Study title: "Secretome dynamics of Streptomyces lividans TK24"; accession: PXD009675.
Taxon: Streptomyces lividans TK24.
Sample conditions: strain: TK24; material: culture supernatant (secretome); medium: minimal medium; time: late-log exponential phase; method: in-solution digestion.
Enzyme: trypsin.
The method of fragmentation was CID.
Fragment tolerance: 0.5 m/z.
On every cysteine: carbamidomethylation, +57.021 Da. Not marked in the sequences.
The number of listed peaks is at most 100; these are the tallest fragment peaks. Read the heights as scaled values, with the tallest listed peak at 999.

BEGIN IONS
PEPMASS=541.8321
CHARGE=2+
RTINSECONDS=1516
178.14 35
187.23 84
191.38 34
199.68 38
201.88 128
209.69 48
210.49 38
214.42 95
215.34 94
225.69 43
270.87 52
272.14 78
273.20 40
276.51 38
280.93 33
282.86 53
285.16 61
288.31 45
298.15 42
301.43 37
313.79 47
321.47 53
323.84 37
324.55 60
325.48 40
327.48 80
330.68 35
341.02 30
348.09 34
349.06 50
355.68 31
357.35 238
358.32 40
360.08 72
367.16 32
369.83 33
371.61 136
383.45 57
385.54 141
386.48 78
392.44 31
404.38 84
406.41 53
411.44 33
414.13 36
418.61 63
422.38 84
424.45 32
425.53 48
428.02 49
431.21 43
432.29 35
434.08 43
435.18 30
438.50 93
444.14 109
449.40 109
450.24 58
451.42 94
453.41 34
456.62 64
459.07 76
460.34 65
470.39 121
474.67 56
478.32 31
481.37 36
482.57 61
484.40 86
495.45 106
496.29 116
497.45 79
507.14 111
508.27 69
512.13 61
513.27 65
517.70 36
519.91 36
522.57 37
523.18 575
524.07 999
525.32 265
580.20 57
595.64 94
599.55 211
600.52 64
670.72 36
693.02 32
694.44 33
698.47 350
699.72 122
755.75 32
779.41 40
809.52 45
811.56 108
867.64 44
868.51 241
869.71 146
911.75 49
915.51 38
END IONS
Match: TLGIVEVVPR, probability 0.99
Modified residues: none | Formula: C49H87N13O14 | Calculated monoisotopic mass: 1081.6495 Da | Error: +0.1 ppm | Intensity explained: 21% | Protein match: Esterase (SLIV_07595, A0ABM5QXM2) | Position in protein: 130-139 | Order taken from the database: T1-L2, G3-I4, V7-R10
Peak annotations: {"y6": 698.47, "y8": 868.51, "a4": 357.35, "y5": 599.55, "y8 isotope": 869.71, "b4": 385.54, "y4": 470.39, "y7 or b8": 811.56, "b5": 484.40, "a2": 187.23, "y5 isotope": 600.52, "b7-H2O": 694.44}